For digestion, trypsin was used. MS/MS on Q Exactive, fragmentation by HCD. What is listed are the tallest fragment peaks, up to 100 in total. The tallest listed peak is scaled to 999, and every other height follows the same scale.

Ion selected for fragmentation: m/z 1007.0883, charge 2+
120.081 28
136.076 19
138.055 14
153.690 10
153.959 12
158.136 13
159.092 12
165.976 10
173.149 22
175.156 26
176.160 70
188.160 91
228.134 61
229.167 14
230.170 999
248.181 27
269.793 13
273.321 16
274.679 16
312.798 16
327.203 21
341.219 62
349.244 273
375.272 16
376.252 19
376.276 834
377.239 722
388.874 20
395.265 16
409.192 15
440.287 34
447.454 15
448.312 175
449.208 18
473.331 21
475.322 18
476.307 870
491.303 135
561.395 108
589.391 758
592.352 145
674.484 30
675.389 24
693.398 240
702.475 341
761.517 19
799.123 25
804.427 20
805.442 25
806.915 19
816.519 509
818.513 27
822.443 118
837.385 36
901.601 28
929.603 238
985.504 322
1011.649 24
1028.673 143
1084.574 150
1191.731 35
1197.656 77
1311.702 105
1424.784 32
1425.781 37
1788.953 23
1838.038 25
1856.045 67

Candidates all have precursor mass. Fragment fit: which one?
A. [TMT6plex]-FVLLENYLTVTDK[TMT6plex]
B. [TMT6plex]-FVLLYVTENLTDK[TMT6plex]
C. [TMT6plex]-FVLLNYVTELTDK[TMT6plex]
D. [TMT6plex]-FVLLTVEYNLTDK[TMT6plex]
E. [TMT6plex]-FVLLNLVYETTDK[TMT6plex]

The answer is E, [TMT6plex]-FVLLNLVYETTDK[TMT6plex]. A count of matched b and y ions gives 9 for A, 9 for B, 11 for C, 9 for D and 18 for E.

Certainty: 0.99
Peak annotations:
230.170  cleaved tag
476.307  b2
376.276  y1
589.391  b3
377.239  b1
816.519  b5
702.475  b4
985.504  y6
349.244  a1
693.398  y4
929.603  b6
448.312  a2
1084.574  y7
592.352  y3
1028.673  b7
491.303  y2
822.443  y5
561.395  a3
1311.702  y9
1197.656  y8
341.219  int. LLN
228.134  int. LN
1425.781  y10 isotope
1191.731  b8
440.287  int. VLLN
1424.784  y10
674.484  a4
120.081  imm(F)
901.601  a6
1011.649  b7-NH3
675.389  y4-H2O
327.203  int. NLV
804.427  y5-H2O
136.076  imm(Y)